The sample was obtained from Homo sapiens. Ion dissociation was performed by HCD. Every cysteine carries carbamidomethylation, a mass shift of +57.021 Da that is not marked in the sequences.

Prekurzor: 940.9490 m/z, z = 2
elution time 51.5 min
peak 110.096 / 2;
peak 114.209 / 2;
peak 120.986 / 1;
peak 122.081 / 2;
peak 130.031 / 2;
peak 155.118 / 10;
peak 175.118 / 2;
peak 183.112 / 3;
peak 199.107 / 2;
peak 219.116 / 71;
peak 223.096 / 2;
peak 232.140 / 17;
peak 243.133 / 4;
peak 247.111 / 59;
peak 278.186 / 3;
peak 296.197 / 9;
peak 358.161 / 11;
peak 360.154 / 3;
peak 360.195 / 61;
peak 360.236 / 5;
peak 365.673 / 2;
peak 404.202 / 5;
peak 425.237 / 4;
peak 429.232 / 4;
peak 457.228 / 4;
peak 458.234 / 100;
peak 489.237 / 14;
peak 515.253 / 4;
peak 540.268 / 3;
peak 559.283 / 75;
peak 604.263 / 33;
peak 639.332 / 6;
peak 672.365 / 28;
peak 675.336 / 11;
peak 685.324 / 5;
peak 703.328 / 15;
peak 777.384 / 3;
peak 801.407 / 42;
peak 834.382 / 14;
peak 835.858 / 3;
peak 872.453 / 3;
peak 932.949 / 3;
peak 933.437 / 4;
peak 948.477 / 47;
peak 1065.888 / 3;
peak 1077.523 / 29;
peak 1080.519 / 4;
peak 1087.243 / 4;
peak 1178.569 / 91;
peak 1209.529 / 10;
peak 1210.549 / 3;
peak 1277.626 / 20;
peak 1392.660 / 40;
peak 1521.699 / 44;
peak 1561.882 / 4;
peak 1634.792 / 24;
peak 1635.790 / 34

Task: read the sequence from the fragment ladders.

Precursor m/z = 940.9490, charge = 2+, neutral mass = 1879.883 Da.

y series from the C-terminal end, starting value H2O + H+ (19.018):
y1 175.118: +156.100 = R
y2 232.140: +57.022 = G
y4 458.234: +226.094 = a gap consistent with E + P
y5 559.283: +101.049 = T
y6 672.365: +113.082 = L/I
y7 801.407: +129.042 = E
y8 948.477: +147.070 = F
y9 1077.523: +129.046 = E
y10 1178.569: +101.046 = T
y11 1277.626: +99.057 = V
y12 1392.660: +115.034 = D
y13 1521.699: +129.039 = E
y14 1634.792: +113.093 = L/I
Gap between the last y ion and the whole peptide (MH+): 246.10 = a gap consistent with M(+15.99) + V

b ladder as read from the N-terminus, with a proton (1.007) as the base:
b2 247.111: +246.104 = a gap consistent with M(+15.99) + V
b3 360.195: +113.084 = L/I
b4 489.237: +129.042 = E
b5 604.263: +115.026 = D
b6 703.328: +99.065 = V
b? 1209.529: +506.201 = an unresolved gap

So far the sequence reads (246.104 Da)LEDVTEFELT(226.094 Da)GR, with masses in place of the unread parts. L = Leu or Ile.

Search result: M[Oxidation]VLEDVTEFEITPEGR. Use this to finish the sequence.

M[Oxidation]V weighs 246.104, for the gap of 246.104.
PE weighs 226.095, for the gap of 226.094.
The peptide's calculated mass is 1879.887 Da.

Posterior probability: 0.99
Peaks accounted for:
175.12,y1
232.14,y2
458.23,y4
559.28,y5
672.37,y6
801.41,y7
948.48,y8
1077.52,y9
1178.57,y10
1277.63,y11
1392.66,y12
1521.70,y13
1634.79,y14
247.11,b2
360.20,b3
489.24,b4
604.26,b5
703.33,b6
1209.53,b10
183.11,b2-CH4SO
296.20,b3-CH4SO
425.24,b4-CH4SO
540.27,b5-CH4SO
639.33,b6-CH4SO
685.32,b6-H2O
219.12,a2
675.34,a6
199.11,int TP
243.13,int LE
358.16,int LED
457.23,int VLED
1635.79,y14 13C